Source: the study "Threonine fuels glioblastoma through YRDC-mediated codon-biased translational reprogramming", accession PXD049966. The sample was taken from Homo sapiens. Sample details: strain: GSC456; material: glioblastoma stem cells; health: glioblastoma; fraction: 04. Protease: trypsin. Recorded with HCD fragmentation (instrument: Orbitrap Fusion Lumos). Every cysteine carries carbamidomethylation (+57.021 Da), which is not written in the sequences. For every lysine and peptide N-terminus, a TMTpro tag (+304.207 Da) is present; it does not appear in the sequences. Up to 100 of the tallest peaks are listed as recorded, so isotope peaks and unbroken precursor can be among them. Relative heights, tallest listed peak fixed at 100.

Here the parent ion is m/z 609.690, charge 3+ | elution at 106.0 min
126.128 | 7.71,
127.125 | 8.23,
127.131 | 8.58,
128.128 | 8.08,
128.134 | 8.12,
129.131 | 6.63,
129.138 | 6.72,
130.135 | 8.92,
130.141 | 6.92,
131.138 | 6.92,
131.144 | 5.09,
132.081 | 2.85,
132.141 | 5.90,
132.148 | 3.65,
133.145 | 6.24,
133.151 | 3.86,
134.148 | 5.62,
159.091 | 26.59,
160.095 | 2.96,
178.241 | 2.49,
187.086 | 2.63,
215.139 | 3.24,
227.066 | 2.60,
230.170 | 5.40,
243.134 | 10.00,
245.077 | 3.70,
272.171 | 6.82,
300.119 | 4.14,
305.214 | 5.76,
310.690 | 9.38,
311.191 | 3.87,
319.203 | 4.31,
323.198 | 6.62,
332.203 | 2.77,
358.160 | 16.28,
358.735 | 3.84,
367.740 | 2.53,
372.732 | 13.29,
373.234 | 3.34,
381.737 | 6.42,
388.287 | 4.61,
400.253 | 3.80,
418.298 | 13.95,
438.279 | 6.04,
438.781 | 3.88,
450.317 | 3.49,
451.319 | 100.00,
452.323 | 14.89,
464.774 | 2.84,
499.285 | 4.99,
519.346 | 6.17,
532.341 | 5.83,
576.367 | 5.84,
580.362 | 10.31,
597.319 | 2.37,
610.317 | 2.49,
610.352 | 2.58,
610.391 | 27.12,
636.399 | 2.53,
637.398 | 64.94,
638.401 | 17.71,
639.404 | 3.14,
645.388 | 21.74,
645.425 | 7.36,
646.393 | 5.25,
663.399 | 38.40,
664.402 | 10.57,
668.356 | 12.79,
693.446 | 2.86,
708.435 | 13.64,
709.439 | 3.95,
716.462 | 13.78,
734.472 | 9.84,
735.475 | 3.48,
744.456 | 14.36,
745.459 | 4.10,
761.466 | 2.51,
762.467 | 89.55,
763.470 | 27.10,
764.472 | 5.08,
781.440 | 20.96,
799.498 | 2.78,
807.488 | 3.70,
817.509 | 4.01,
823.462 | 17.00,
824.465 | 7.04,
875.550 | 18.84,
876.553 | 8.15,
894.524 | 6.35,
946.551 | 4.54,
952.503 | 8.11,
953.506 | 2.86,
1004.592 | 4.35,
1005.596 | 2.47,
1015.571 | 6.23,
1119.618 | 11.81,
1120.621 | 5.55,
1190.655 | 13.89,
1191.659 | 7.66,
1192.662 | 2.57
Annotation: 451.319 -> y1 +K; 637.398 -> y2 +W; 319.203 -> y2^2; 708.435 -> y3 +A; 823.462 -> y4 +D; 952.503 -> y5 +E; 418.298 -> b1 +L; 519.346 -> b2 +T; 576.367 -> b3 +G; 663.399 -> b4 +S; 762.467 -> b5 +V; 875.550 -> b6 +L; 1004.592 -> b7 +E; 1119.618 -> b8 +D; 1190.655 -> b9 +A; 310.690 -> y2-NH3^2; 645.388 -> b4-H2O; 744.456 -> b5-H2O; 734.472 -> a5; 215.139 -> int(LE-CO); 227.066 -> int(ED-H2O); 243.134 -> int(LE); 245.077 -> int(ED); 358.160 -> int(LED); 159.091 -> imm(W); 305.214 -> cleaved tag; 126.128 -> reporter ion; 127.125 -> reporter ion; 127.131 -> reporter ion; 128.128 -> reporter ion; 128.134 -> reporter ion; 129.131 -> reporter ion; 129.138 -> reporter ion; 130.135 -> reporter ion; 130.141 -> reporter ion; 131.138 -> reporter ion; 131.144 -> reporter ion; 132.141 -> reporter ion; 132.148 -> reporter ion; 133.145 -> reporter ion; 133.151 -> reporter ion; 134.148 -> reporter ion; 160.095 -> imm(W)+i; 311.191 -> y2-NH3^2+i; 452.323 -> y1+i; 638.401 -> y2+i; 639.404 -> y2+2i; 646.393 -> b4-H2O+i; 664.402 -> b4+i; 709.439 -> y3+i; 735.475 -> a5+i; 745.459 -> b5-H2O+i; 763.470 -> b5+i; 764.472 -> b5+2i; 824.465 -> y4+i; 876.553 -> b6+i; 953.506 -> y5+i; 1005.596 -> b7+i; 1120.621 -> b8+i; 1191.659 -> b9+i; 1192.662 -> b9+2i
Top candidate: LTGSVLEDAWK [very high, 99%]
PTMs: only the fixed ones
Chemical formula: C71[13C]14H137N15[15N]4O24
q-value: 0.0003
Protein match: Polyadenylate-binding protein-interacting protein 1 (PAIP1, Q9H074)
Protein positions: 325-335
Taxon: Homo sapiens
Precursor neutral mass: 1826.048 Da
Residues whose order the peaks leave open: none